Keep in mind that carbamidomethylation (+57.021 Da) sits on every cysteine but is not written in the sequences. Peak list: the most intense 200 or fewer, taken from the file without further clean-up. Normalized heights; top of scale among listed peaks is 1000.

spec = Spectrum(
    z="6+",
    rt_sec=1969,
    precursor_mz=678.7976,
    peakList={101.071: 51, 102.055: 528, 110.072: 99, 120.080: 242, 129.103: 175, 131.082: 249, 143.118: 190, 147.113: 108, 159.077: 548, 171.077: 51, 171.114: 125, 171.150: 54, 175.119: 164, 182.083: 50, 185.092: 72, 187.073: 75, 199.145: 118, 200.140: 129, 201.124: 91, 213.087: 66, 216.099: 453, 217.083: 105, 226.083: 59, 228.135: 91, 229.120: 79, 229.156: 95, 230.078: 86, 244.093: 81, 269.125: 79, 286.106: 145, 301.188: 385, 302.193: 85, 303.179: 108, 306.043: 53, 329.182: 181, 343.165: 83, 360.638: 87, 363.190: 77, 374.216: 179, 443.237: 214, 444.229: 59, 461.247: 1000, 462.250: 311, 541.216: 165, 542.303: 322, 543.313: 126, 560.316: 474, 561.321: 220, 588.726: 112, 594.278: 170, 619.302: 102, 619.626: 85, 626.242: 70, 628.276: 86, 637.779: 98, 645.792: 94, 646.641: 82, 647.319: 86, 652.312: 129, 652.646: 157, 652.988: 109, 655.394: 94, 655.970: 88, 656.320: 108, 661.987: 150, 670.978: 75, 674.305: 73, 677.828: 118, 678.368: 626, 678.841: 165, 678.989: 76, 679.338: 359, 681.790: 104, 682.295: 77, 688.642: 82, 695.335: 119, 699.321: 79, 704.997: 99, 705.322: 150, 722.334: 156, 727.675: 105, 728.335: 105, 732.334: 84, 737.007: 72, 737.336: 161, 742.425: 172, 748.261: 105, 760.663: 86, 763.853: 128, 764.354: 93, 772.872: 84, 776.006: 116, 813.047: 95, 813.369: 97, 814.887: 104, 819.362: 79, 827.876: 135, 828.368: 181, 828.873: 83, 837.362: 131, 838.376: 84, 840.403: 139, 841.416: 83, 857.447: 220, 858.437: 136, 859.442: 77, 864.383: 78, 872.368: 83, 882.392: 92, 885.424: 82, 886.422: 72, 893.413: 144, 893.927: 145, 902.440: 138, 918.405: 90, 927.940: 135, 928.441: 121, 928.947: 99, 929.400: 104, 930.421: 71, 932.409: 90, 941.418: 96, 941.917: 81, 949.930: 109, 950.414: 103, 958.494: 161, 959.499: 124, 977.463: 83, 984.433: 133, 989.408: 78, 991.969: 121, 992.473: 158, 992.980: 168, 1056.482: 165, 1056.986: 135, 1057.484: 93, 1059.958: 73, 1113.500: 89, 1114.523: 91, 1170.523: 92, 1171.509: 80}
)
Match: TGGIGDSRPPSFHPHAGGGS(ph)QENLDNDTETDSLVS(ph)AQR picked at isotope +1
Reliability: 0.30
Lower-ranked matches: TGGIGDSRPPSFHPHAGGGS(ph)QENLDNDTETDS(ph)LVSAQR picked at isotope +1 - 0.15; TGGIGDS(ph)RPPSFHPHAGGGSQENLDNDTETDSLVS(ph)AQR picked at isotope +1 - 0.15; TGGIGDSRPPS(ph)FHPHAGGGSQENLDNDTETDSLVS(ph)AQR picked at isotope +1 - 0.10; something unlisted - 0.30
The doubt is over which residue is modified.
Precursor neutral mass: 4066.742 Da (M+1 peak)
Annotation (best match):
m/z 159.077: b2
m/z 102.055: imm E
m/z 216.099: b3
m/z 301.188: a4
m/z 542.303: y5-H3PO4
m/z 131.082: a2
m/z 120.080: imm F
m/z 857.447: y8-H3PO4
m/z 443.237: y4-H3PO4
m/z 329.182: b4
m/z 374.216: y3
m/z 742.425: y7-H3PO4
m/z 992.980: b21-H3PO4²⁺+2i
m/z 1056.482: y9
m/z 541.216: y4
m/z 175.119: y1
m/z 958.494: y9-H3PO4
m/z 992.473: b21-H3PO4²⁺+i
m/z 893.413: b19²⁺
m/z 840.403: y7
m/z 927.940: b20-H3PO4²⁺
m/z 652.312: y12-H3PO4²⁺
m/z 763.853: b15-NH3²⁺
m/z 959.499: y9-H3PO4+i
m/z 928.441: b20-H3PO4²⁺+i
m/z 991.969: b21-H3PO4²⁺
m/z 695.335: b14-NH3²⁺
m/z 303.179: y2
m/z 929.400: y16²⁺
m/z 928.947: b20-H3PO4²⁺+2i
m/z 110.072: imm H
m/z 655.394: y6-H3PO4
m/z 764.354: b15-NH3²⁺+i
m/z 1057.484: y9+i
m/z 228.135: int GGI
m/z 1113.500: b23-H3PO4²⁺
m/z 302.193: a4+i
m/z 343.165: int NLD
m/z 872.368: y15²⁺
m/z 101.071: imm Q

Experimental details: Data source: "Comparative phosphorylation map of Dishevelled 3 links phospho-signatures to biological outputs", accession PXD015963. The sample under study is from Homo sapiens. Experimental condition: strain: HEK293T; material: cells, anti-FLAG immunoprecipitate (DVL3 gel band); genotype: FLAG-DVL3 overexpression; treatment: Aurora A co-expression; extract: TiO2 phosphopeptide enrichment. The enzyme used for digestion was trypsin. Tandem mass spectra were obtained on LTQ Orbitrap Elite by means of HCD fragmentation.